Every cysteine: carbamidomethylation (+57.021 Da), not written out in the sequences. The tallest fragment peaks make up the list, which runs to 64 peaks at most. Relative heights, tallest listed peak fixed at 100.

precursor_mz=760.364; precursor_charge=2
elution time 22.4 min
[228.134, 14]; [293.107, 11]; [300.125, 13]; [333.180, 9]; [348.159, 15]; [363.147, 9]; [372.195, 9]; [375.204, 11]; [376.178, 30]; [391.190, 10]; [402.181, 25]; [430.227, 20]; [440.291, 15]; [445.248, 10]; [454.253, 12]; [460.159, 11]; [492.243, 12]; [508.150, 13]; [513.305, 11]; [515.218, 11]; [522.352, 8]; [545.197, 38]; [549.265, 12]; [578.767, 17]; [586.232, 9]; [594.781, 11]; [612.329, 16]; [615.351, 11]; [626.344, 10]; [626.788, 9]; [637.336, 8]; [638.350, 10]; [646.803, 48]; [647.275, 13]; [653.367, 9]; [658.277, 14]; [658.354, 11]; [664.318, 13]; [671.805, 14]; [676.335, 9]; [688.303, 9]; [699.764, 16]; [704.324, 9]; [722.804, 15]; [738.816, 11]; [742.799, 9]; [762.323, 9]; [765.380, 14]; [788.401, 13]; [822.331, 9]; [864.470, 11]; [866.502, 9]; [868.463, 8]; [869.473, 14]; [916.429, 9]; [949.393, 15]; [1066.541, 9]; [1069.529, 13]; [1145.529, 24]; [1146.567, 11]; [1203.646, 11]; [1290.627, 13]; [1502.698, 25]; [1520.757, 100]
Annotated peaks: {"333.180": "y3", "430.227": "y4", "949.393": "y8", "1145.529": "y10", "646.803": "y11 2+", "228.134": "b2", "375.204": "b3", "658.354": "b6", "454.253": "b4-H2O"}
Top hit: INFPVSDWMPDAK, 0.99
PTMs: none | Formula: C70H102N16O20S | Monoisotopic mass: 1518.7177 Da | Matched intensity: 17% | Backbone bonds with an ion: 6 of 12 | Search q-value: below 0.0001

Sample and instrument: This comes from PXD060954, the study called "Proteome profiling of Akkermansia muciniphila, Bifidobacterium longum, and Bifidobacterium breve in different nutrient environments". The sample comes from Akkermansia muciniphila ATCC BAA-835. Conditions of this sample: strain: ATCC BAA-835; treatment: monoculture; medium: BHI base medium; material: cell pellet; time: 24 h. The digesting enzyme was trypsin. Acquired on timsTOF Pro.